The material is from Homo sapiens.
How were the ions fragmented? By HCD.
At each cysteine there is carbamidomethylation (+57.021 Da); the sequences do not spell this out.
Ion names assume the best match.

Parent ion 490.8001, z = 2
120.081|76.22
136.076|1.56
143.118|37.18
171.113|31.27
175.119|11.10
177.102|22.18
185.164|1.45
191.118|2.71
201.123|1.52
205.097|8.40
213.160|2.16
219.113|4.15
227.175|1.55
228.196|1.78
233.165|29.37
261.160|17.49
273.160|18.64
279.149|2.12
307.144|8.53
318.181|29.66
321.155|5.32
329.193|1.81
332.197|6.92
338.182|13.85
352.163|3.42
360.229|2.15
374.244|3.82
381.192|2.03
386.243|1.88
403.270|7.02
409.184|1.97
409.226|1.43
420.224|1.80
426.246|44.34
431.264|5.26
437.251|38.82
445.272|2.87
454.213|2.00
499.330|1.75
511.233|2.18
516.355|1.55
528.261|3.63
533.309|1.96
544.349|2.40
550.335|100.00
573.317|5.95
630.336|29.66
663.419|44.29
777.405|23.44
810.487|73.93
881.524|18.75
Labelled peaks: y1 175.119; y2 338.182; y3 437.251; y4 550.335; y5 663.419; y6 810.487; y7 881.524; b2 171.113; b3 318.181; b4 431.264; b5 544.349; y2-NH3 321.155; y3-NH3 420.224; y4-NH3 533.309; a2 143.118; a4 403.270; a5 516.355; internal LV-CO 185.164; internal AF-CO 191.118; internal LV 213.160; internal AF 219.113; internal LL 227.175; internal FL-CO 233.165; internal FL 261.160; internal AFL 332.197; internal FLL 374.244; Imm-F 120.081; Imm-Y 136.076
Rank 1: VAFLLVYR
Match confidence: firm
Modifications: none
Mass error: +0.2 ppm
Matched intensity: 75%
Backbone bonds with an ion: 7 of 7
Protein: Disintegrin and metalloproteinase domain-containing protein 2 (ADAM2, Q99965)
Protein positions: 265-272
Protein's organism: Homo sapiens
Observed mass: 979.586 Da
Order taken from the database: none